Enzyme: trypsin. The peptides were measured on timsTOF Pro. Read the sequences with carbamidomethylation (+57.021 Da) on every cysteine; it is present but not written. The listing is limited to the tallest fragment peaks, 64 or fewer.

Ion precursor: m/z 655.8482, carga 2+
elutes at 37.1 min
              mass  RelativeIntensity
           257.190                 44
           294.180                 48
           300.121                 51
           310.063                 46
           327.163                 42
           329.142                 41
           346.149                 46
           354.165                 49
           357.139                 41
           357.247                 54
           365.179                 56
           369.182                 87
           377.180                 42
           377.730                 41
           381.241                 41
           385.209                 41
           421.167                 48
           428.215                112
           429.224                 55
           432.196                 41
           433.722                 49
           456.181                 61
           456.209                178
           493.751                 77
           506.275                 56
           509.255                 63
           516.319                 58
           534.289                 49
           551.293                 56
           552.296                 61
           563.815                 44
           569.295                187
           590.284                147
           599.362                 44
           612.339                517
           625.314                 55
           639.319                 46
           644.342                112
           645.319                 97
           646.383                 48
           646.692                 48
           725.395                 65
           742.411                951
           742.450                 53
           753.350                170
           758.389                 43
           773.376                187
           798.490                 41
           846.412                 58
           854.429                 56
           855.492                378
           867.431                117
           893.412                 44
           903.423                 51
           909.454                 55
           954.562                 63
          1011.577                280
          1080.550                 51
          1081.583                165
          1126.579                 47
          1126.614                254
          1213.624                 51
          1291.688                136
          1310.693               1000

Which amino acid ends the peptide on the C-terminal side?
R, arginine.

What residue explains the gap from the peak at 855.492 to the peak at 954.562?
The gap comes to 99.070. The residue that fits is valine (V), residue mass 99.068.

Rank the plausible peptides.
{"SPN(+0.98)GVLPEIVER": "99%"}

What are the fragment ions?
| m/z | ion |
|---|---|
| 516.32 | y4 |
| 742.41 | y6 +PE |
| 855.49 | y7 +L |
| 954.56 | y8 +V |
| 1011.58 | y9 +G |
| 1126.61 | y10 +N(+0.98) |
| 563.82 | y10(2+) |
| 612.34 | y11(2+) +P |
| 300.12 | b3 +SPN(+0.98) |
| 357.14 | b4 +G |
| 456.21 | b5 +V |
| 569.30 | b6 +L |
| 725.40 | y6-17 |
| 551.29 | b6-18 |
| 428.22 | a5 |
| 1310.69 | parent |
| 385.21 | N(+0.98)GVL internal |